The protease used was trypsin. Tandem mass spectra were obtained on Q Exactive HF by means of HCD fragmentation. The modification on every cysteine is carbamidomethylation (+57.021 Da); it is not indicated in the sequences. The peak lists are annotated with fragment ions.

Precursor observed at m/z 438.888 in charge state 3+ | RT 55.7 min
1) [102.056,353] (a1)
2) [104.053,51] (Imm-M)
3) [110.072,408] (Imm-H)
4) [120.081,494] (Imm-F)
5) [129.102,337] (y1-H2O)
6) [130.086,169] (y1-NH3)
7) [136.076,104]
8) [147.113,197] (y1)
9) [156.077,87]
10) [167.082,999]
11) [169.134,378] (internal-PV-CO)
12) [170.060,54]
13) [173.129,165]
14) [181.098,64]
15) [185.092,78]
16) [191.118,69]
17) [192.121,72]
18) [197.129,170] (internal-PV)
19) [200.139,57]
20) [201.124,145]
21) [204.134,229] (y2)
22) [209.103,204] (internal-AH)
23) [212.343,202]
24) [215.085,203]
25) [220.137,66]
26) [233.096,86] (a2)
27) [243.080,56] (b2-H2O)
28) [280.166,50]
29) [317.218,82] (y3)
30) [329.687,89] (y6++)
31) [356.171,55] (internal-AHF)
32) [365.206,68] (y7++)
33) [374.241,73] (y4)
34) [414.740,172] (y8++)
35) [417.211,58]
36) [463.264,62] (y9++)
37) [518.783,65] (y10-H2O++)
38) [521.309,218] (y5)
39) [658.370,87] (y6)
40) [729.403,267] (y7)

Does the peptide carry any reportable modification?
None to report.

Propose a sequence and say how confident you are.
EMEPVAHFGLGK
Estimated confidence: confident, 99%
Next best: none in contention

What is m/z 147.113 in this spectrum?
The ion observed at m/z 147.113 is y1. It represents the last residue (K), charge 1+.